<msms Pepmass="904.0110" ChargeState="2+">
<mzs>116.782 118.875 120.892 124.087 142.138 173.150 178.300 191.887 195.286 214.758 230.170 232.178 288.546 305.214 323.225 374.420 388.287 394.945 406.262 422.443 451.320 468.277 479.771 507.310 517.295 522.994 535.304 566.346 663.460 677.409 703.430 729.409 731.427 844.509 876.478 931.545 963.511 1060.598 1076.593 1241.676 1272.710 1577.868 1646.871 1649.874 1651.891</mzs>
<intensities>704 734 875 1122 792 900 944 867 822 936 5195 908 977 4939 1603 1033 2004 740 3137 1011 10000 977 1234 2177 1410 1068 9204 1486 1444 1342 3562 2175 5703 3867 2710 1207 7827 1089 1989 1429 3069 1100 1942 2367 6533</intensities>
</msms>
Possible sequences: {"(+304.21)-TEPVISFYDK(+304.21)": 0.99}
Modified residues: a TMTpro tag on the N-terminus and a TMTpro tag on K10 | Molecular formula: C72[13C]14H133N13[15N]4O24 | Calculated monoisotopic mass: 1806.0060 Da | Matched intensity: 63% | Bonds covered: 8 of 9 | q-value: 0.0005 | Protein: Adenylate kinase isoenzyme 1 (Ak1, Q9R0Y5) | Species: Mus musculus | Termini: one end was not made by the enzyme | Order not fixed by the main ion series: P3-V4
Labelled peaks: y1 (451.320), y2 (566.346), y3 (729.409), y4 (876.478), y5 (963.511), y6 (1076.593), y8 (1272.710), b1 (406.262), b2 (535.304), b4 (731.427), b5 (844.509), b6 (931.545), b8 (1241.676), b2-H2O (517.295), b7-H2O (1060.598), a2 (507.310), a4 (703.430), intact tag (305.214)

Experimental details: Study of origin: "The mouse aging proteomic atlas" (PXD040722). The sample analysed here came from Mus musculus. The sample: strain: C57BL/6J; genotype: wild type; mixed in run: ages 6, 15, 24 and 30 months. Protein digestion was performed with trypsin. Mass spectrometer used: Orbitrap Fusion Lumos.